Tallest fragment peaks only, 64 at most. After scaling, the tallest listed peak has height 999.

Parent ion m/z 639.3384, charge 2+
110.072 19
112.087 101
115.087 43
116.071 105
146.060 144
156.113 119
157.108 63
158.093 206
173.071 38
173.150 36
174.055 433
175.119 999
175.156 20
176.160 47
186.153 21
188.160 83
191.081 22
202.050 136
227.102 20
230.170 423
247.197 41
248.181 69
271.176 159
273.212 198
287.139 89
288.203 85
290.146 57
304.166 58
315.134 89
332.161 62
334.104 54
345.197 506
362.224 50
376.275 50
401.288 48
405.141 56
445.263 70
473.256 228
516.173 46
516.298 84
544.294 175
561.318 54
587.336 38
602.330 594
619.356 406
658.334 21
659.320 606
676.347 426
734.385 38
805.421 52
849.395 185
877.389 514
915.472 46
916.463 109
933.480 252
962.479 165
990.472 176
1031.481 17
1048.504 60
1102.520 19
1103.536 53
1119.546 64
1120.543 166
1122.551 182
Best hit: (tmt)-DQADW(diox)LLR 90%
Modified residues: a TMT 6/10/11-plex tag on the N-terminus and dioxidation on W5
Precursor error: +0.6 ppm
Backbone bonds with an ion: 7 of 7
Protein's organism: Mus musculus
Neutral mass: 1276.662 Da
Residues whose order the peaks leave open: none
What each peak is:
- 175.119: y1
- 659.320: b4
- 602.330: y4-NH3
- 877.389: b5
- 345.197: b1
- 230.170: cleaved tag
- 619.356: y4
- 933.480: y7
- 473.256: b2
- 158.093: y1-NH3
- 849.395: a5
- 990.472: b6
- 544.294: b3
- 962.479: a6
- 271.176: y2-NH3
- 112.087: imm. R-NH3
- 288.203: y2
- 516.298: a3
- 445.263: a2
- 157.108: y1-H2O
- 332.161: internal W(diox)L
- 304.166: internal W(diox)L-CO
- 405.141: internal ADW(diox)
- 334.104: internal DW(diox)
- 805.421: y6
- 401.288: y3
- 915.472: y7-H2O
- 734.385: y5

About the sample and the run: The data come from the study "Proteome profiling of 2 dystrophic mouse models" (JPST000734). Material from Mus musculus was analysed. The digestion used trypsin. MS/MS on Q Exactive, fragmentation by HCD.